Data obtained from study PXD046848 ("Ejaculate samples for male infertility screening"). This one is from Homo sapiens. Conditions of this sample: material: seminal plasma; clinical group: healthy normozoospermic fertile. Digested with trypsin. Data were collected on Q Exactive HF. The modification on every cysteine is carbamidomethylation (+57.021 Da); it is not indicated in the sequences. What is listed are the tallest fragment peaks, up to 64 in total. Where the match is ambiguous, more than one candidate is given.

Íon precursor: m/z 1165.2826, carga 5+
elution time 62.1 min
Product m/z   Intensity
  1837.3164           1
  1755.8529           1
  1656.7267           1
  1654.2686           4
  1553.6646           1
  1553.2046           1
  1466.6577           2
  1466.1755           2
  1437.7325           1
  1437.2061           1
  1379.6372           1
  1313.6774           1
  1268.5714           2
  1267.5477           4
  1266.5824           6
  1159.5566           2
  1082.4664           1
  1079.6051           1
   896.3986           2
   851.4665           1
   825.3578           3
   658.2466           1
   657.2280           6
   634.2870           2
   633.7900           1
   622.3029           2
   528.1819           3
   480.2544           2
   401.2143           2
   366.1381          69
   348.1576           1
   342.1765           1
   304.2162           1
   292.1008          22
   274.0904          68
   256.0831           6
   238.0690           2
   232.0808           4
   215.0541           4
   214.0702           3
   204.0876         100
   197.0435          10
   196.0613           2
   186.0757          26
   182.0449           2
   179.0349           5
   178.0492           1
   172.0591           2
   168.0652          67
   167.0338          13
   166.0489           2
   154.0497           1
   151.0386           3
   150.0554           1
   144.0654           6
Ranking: no confident match
Precursor neutral mass: 5821.377 Da